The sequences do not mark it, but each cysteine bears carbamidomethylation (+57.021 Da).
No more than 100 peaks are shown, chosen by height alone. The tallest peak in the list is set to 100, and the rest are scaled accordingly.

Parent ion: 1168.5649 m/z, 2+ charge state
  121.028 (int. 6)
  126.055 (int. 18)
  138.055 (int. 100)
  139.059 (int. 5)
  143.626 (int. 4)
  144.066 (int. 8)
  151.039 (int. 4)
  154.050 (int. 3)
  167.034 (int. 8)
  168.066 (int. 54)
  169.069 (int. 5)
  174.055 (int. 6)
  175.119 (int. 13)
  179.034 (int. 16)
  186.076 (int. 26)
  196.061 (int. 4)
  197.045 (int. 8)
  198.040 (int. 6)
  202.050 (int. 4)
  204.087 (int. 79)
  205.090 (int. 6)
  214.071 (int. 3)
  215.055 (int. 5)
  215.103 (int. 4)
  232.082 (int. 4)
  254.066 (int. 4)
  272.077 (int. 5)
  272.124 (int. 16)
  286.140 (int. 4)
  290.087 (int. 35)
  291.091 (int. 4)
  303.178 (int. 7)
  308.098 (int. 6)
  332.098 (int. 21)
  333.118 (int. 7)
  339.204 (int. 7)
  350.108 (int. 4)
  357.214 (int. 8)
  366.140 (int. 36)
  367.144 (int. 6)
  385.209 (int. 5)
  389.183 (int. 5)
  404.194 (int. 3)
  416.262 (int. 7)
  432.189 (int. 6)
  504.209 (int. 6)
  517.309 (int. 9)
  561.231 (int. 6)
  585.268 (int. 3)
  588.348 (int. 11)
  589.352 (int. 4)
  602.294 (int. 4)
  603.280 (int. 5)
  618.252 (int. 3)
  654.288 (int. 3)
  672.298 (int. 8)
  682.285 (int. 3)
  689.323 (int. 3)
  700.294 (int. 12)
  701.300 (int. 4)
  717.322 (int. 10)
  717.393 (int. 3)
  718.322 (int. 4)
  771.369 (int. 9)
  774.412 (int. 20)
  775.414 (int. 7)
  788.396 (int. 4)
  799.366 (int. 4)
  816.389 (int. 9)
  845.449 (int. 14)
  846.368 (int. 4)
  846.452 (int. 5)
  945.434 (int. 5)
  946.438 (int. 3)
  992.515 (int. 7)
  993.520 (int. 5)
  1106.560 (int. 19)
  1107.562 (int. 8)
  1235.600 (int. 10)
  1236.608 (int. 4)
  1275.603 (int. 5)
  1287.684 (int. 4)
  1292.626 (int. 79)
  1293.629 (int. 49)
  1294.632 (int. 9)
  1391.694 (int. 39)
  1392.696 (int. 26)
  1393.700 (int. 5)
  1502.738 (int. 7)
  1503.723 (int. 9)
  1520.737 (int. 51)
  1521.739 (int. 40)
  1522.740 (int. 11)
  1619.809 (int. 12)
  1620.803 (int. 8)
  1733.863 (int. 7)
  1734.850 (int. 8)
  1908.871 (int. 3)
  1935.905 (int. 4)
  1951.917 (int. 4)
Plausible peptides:
* VDGIW(diox)NVEVGENFAGEATLQR: high, 90%
Formula: C101H154N28O36
Calculated mass: 2335.1081 Da
Error: +3.1 ppm
Share of listed intensity explained: 53%
Bonds covered: 19 of 20
Protein match: Apolipoprotein B-100 (Apob, E9Q414)
Position in protein: 3533-3553
Observed mass: 2335.115 Da
Annotation: 175.119 = y1, 215.103 = b2, 272.124 = b3, 286.140 = int. DGI, 303.178 = y2, 333.118 = int. W(diox)N, 357.214 = a4, 385.209 = b4, 389.183 = int. GIW(diox), 416.262 = y3, 432.189 = int. W(diox)NV, 504.209 = int. DGIW(diox), 517.309 = y4, 561.231 = int. W(diox)NVE, 585.268 = b5-H2O, 588.348 = y5, 589.352 = y5 M+1, 603.280 = b5, 689.323 = a6, 700.294 = b6-NH3, 701.300 = b6-NH3 M+1, 717.322 = b6, 717.393 = y6, 718.322 = b6 M+1, 774.412 = y7, 775.414 = y7 M+1, 788.396 = a7, 799.366 = b7-NH3, 816.389 = b7, 845.449 = y8, 846.452 = y8 M+1, 945.434 = b8, 946.438 = b8 M+1, 992.515 = y9, 993.520 = y9 M+1, 1106.560 = y10, 1107.562 = y10 M+1, 1235.600 = y11, 1236.608 = y11 M+1, 1275.603 = y12-NH3, 1292.626 = y12, 1293.629 = y12 M+1, 1294.632 = y12 M+2, 1391.694 = y13, 1392.696 = y13 M+1, 1393.700 = y13 M+2, 1502.738 = y14-H2O, 1503.723 = y14-NH3, 1520.737 = y14, 1521.739 = y14 M+1, 1522.740 = y14 M+2, 1619.809 = y15, 1620.803 = y15 M+1, 1733.863 = y16, 1951.917 = y17

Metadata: Species sampled: Mus musculus. Aged female mice were fed a high-fat diet with angiotensin II infusion to model HFpEF, then treated with semaglutide, vehicle or pair feeding, and compared with chow controls. Left ventricle and plasma proteomes were measured. Sample details: material: blood plasma. Protease: trypsin. Peptides were fragmented with HCD.